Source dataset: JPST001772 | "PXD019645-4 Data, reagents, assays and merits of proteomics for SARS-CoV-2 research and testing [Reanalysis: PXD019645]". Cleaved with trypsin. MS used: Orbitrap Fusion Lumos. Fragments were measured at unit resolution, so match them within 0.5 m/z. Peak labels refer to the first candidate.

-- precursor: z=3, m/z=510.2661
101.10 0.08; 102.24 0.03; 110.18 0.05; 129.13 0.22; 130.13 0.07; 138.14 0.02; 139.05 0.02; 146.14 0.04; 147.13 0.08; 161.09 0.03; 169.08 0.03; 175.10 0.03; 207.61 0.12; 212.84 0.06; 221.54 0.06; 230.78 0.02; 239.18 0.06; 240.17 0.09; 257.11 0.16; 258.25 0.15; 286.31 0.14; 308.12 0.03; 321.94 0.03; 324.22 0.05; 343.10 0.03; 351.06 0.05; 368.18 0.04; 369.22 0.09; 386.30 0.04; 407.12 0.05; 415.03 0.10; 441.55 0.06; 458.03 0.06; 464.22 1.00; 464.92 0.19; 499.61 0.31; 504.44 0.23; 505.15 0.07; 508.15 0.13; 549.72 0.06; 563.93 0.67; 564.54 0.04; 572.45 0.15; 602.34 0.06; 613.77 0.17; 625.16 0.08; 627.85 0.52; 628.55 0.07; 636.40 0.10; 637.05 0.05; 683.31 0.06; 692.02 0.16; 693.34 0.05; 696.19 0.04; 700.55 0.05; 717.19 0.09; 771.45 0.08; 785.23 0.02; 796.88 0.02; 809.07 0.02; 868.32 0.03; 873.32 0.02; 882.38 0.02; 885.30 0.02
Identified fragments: 147.13 = y1 +K, 602.34 = y5, 508.15 = y8^2 +QQR, 572.45 = y9^2 +E, 637.05 = y10^2 +E, 257.11 = b2 +QQ, 771.45 = b6, 464.22 = b7^2 +R, 627.85 = b10^2 +QKA, 239.18 = b2-18, 240.17 = b2-17, 368.18 = b3-18, 369.22 = b3-17, 625.16 = b5-18, 101.10 = a1, 129.13 = y1-18 or b2^2, 692.02 = b11^2 or y11-18^2, 504.44 = parent-18^3
Possible sequences:
1) QQEEQQRQKAQK (0.99)
Calculated mass: 1527.7754 Da
Share of listed intensity explained: 48%
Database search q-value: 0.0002
Order taken from the database: Q8-A10